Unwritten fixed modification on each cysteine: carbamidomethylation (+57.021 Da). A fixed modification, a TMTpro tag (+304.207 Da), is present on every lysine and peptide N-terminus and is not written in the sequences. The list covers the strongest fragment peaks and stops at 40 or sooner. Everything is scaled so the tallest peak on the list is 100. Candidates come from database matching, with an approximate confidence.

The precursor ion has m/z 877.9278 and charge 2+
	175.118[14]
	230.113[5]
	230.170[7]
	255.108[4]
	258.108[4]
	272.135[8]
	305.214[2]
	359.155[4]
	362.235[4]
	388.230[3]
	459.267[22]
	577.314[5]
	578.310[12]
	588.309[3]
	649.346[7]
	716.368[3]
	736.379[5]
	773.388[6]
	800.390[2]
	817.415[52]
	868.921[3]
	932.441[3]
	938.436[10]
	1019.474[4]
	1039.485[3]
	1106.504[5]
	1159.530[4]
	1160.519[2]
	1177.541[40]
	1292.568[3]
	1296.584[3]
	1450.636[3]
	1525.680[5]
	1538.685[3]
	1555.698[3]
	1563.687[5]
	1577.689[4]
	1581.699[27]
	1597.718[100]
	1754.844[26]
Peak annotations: y7 (817.415), y11 (1177.541), parent (1754.844), y4 (459.267), y1 (175.118), b3 (578.310), b7 (938.436), y2-NH3 (272.135), b4 (649.346), y10 (1106.504), internal TQ (230.113), b5 (736.379), y11-H2O (1159.530), y9 (1019.474), internal TQE (359.155), b1 (362.235), internal QE (258.108), y6 (716.368), b8 (1039.485), b10 (1296.584), parent-H2O^2+ (868.921), y3 (388.230), y8 (932.441), y5 (588.309), y12 (1292.568), tag ion (305.214), y11-NH3 (1160.519), y7-NH3 (800.390)
Best match: GTDASSDTQEAVNR
ID confidence: 99%
PTMs: only the fixed ones
Chemical formula: C63[13C]7H116N20[15N]2O30
Theoretical neutral mass: 1753.8403 Da
Mass error: +0.4 ppm
Share of listed intensity explained: 60%
Bond coverage: 12 of 13
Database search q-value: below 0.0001
Protein: DNA-directed RNA polymerase I subunit RPA34 (Polr1g, Q76KJ5)
Position in protein: 182-195
Neutral mass: 1753.841 Da
Order not fixed by the main ion series: V12-N13

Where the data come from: The sample was obtained from Mus musculus. Conditions of this sample: material: chondrocytes; extract: total protein (unenriched); fraction: 05. The proteins underwent trypsin digestion. Spectra from Orbitrap Fusion Lumos.